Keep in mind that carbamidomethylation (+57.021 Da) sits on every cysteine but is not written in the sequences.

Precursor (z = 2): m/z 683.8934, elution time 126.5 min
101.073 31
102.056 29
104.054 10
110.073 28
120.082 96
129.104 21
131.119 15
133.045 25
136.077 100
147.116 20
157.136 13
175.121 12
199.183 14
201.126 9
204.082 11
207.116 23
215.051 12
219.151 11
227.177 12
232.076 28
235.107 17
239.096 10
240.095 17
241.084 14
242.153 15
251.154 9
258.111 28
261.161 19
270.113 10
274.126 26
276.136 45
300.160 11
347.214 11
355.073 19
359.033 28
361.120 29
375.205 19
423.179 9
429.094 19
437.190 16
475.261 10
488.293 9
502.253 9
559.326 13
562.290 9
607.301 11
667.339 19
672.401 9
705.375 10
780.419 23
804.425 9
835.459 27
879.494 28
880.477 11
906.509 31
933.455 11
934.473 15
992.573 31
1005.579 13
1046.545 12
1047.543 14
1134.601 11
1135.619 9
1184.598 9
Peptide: GAFVLVLYDEIK
Probability correct: 0.45
Close rivals: GAFVLVLYDELK, probability 0.45; other, probability 0.10
Precursor neutral mass: 1365.772 Da
Fragment assignments, assuming the first: 147.116 y1 +K, 667.339 y5, 780.419 y6 +L, 879.494 y7 +V, 992.573 y8 +L, 276.136 b3 +GAF, 375.205 b4 +V, 488.293 b5 +L, 129.104 y1-H2O, 101.073 a2, 102.056 imm E, 120.082 imm F, 136.077 imm Y

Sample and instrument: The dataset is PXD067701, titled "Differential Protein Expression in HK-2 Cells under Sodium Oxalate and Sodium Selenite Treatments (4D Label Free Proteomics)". Biological source: Homo sapiens. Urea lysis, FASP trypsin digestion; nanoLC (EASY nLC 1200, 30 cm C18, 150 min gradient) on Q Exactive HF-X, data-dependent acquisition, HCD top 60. Sample conditions: strain: HK-2; material: cells. Enzyme used for proteolysis: trypsin. Fragmentation was carried out by HCD.